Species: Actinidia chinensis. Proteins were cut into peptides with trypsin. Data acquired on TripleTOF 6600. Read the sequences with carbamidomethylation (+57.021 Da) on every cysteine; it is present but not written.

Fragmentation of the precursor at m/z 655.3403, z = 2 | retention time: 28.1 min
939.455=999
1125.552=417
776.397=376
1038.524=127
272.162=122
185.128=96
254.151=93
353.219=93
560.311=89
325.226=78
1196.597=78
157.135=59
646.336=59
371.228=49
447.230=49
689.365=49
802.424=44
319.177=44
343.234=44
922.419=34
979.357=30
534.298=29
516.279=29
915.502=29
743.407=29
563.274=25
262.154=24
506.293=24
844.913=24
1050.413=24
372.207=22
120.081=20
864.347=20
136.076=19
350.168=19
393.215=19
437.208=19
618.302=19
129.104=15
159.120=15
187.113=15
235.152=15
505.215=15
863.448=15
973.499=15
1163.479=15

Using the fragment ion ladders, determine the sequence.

The precursor is at m/z 655.3403, its charge is 2+, and its neutral mass is 1308.666 Da.

y series, C-terminal residue first, counted from water plus a proton (19.018):
y2 262.154: +243.136 = a gap, perhaps D + K, or R + S
y3 319.177: +57.023 = G
y4 447.230: +128.053 = Q
y5 560.311: +113.081 = L/I
y6 689.365: +129.054 = E
y7 776.397: +87.032 = S
y8 939.455: +163.058 = Y
y9 1038.524: +99.069 = V
y10 1125.552: +87.028 = S
y11 1196.597: +71.045 = A
Beyond the last y ion, up to the whole peptide (MH+): 113.08 = L/I

b ions: N-terminus first, starting mass one proton (1.007):
b2 185.128: +184.121 = a gap, perhaps A + L/I
b3 272.162: +87.034 = S
b4 371.228: +99.066 = V
b5 534.298: +163.070 = Y
b ion 863.448: +329.150 = residues not identified by this step

That gives LASVYSELQG[gap 243.136]; these steps do not settle the rest. Any L could be I.

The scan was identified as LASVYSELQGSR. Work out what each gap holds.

SR accounts for the 243.136 gap (calc. 243.133).
Total: 1308.667 Da calculated, 1308.666 Da from the precursor.

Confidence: 99%
Fragment ions:
y_2 262.154
y_3 319.177
y_4 447.230
y_5 560.311
y_6 689.365
y_7 776.397
y_8 939.455
y_9 1038.524
y_10 1125.552
y_10^2 563.274
y_11 1196.597
b_2 185.128
b_3 272.162
b_4 371.228
b_5 534.298
b_8 863.448
y_8-NH3 922.419
b_3-H2O 254.151
b_4-H2O 353.219
b_5-H2O 516.279
b_9-H2O 973.499
a_2 157.135
a_4 343.234
parent-H2O^2 646.336
imm Y 136.076